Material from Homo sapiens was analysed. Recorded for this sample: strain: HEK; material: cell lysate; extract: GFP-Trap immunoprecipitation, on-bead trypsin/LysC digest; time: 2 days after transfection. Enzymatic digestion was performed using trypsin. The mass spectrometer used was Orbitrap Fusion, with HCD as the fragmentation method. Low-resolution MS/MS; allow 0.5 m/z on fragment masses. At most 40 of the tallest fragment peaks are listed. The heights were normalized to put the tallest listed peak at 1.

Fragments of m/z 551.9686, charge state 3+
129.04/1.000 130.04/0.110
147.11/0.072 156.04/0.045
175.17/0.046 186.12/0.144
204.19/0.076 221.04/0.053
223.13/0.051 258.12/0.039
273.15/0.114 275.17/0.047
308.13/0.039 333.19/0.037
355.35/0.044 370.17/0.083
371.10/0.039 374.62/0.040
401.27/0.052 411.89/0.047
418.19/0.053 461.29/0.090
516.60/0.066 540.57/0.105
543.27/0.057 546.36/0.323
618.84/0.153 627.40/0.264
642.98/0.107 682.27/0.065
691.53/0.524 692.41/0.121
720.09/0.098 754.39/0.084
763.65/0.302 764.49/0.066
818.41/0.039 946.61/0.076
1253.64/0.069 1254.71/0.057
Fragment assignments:
ion	m/z
y1 +K	147.11
y2 +G	204.19
y3 +E	333.19
y4 +K	461.29
y7 +NNE	818.41
y8 +Q	946.61
y11 +PPL	1253.64
y11++	627.40
y12++ +K	691.53
y13++ +G	720.09
y14++ +S	763.65
b3 +KSG	273.15
b4 +K	401.27
y1-H2O	129.04
y2-H2O	186.12
b14++ or y14-H2O++	754.39
precursor-H2O+++	546.36
y11 isotope	1254.71
Interpretation: KSGKPPLQNNEKEGK
Probability correct: 0.99
Theoretical neutral mass: 1652.8846 Da
Matched intensity: 70%
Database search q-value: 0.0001
Species: Homo sapiens
Order taken from the database: P5-L7, N9-E11